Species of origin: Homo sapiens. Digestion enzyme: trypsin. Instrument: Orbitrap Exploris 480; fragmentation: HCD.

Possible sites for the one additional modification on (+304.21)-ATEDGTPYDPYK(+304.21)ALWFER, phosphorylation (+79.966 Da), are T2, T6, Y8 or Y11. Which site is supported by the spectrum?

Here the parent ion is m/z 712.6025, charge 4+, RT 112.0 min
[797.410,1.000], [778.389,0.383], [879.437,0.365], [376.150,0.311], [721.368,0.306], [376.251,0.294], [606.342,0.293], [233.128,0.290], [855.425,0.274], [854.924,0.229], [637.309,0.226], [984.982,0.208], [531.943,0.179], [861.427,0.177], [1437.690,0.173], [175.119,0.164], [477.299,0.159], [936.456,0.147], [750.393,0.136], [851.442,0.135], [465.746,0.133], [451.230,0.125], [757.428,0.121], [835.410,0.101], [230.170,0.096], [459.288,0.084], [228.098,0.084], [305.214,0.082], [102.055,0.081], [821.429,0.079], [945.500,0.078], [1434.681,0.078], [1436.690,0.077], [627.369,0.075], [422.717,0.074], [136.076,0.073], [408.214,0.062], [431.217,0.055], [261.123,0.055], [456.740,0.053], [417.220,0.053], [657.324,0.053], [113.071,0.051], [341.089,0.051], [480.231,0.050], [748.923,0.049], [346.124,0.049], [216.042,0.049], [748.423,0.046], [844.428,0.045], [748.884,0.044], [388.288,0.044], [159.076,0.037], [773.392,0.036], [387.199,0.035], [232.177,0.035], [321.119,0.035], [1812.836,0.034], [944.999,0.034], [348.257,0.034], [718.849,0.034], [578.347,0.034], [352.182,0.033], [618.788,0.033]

The fragment evidence, y9+++ at 531.943, y9++ at 797.410 and y10++ at 854.924, agrees with Y11 but not with Y8. On the basis of y9++ at 797.410, y10++ at 854.924 and b6 at 879.437, the site that fits is Y11, not T6. Agreement with b5 at 778.389, y9++ at 797.410 and b6 at 879.437 is found for Y11 but not for T2. The modified residue is Y11: (+304.21)-ATEDGTPYDPY(+79.97)K(+304.21)ALWFER.

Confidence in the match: 0.99
Assignments: [(102.055, "imm. E"), (136.076, "imm. Y"), (159.076, "internal GT"), (175.119, "y1"), (216.042, "imm. Y(ph)"), (233.128, "internal PY-CO"), (261.123, "internal PY"), (305.214, "whole tag"), (341.089, "internal PY(+79.97)"), (346.124, "internal TED"), (348.257, "a1"), (376.150, "internal PYD"), (376.251, "b1"), (451.230, "y3"), (459.288, "b2-H2O"), (477.299, "b2"), (531.943, "y9+++"), (578.347, "a3"), (606.342, "b3"), (618.788, "y17++++"), (627.369, "y7++"), (637.309, "y4"), (721.368, "b4"), (748.884, "y8++"), (750.393, "y5"), (773.392, "internal PY(+79.97)K(+304.21)"), (778.389, "b5"), (797.410, "y9++"), (821.429, "y6"), (844.428, "internal PY(+79.97)K(+304.21)A"), (851.442, "a6"), (854.924, "y10++"), (855.425, "y10++ M+1"), (861.427, "b6-H2O"), (879.437, "b6"), (936.456, "y11++"), (984.982, "y12++")]